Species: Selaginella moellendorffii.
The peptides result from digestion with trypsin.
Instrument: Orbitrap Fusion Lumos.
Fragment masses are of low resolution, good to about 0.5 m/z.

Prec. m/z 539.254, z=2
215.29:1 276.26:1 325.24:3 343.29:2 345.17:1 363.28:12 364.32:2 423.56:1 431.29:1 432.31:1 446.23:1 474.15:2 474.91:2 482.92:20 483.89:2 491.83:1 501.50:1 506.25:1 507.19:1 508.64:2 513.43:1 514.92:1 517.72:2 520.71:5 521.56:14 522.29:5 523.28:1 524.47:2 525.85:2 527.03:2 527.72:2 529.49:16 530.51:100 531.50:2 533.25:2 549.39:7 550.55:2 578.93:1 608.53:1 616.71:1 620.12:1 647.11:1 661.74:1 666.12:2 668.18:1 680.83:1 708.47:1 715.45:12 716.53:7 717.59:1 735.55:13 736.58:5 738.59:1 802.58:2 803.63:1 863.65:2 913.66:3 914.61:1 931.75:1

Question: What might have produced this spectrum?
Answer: [Acetyl]-ATQWWSEK - 99%

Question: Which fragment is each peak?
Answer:
ion	m/z
precursor-H2O++	530.51
y7++	482.92
b4	529.49
y5	735.55
b5	715.45
y3	363.28
y4	549.39
b5 iso1	716.53
y5 iso1	736.58
b3-H2O	325.24
b7-H2O	913.66
b6	802.58
y6	863.65
y4 iso1	550.55
y3 iso1	364.32
b6 iso1	803.63